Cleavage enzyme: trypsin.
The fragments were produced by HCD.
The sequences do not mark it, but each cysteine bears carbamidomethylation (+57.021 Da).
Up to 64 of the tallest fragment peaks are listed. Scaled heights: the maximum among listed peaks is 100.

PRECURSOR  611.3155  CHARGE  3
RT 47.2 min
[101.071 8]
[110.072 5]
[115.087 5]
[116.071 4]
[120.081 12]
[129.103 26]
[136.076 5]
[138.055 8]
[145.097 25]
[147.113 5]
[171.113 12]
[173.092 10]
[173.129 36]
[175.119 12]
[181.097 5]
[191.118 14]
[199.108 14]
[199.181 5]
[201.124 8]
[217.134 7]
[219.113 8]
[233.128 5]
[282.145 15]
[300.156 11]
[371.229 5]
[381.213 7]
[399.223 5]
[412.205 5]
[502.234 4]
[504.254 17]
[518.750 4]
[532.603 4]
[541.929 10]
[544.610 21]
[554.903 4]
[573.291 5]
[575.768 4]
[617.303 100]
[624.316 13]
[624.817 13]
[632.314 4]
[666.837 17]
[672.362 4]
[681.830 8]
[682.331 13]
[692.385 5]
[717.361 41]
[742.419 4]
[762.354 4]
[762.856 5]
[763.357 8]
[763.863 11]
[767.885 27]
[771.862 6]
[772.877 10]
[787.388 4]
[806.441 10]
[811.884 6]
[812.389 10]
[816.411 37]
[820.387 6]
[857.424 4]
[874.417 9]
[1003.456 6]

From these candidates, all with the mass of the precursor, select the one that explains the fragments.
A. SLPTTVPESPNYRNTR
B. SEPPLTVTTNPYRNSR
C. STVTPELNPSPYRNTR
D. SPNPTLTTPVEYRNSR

Pick A, SLPTTVPESPNYRNTR. Matching b and y ions: 9 for A, 2 for B, 2 for C and 1 for D.

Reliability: very high
Fragment assignments: 617.30 = y10++; 717.36 = y12++; 816.41 = y14++; 173.13 = a2; 767.89 = y13++; 544.61 = y14+++; 504.25 = y8++; 666.84 = y11++; 282.15 = int. PTT-H2O; 199.11 = int. PT; 171.11 = int. PT-CO; 175.12 = y1; 300.16 = int. PTT; 201.12 = b2; 381.21 = b4-H2O; 371.23 = a4; 136.08 = imm Y; 399.22 = b4; 181.10 = int. PT-H2O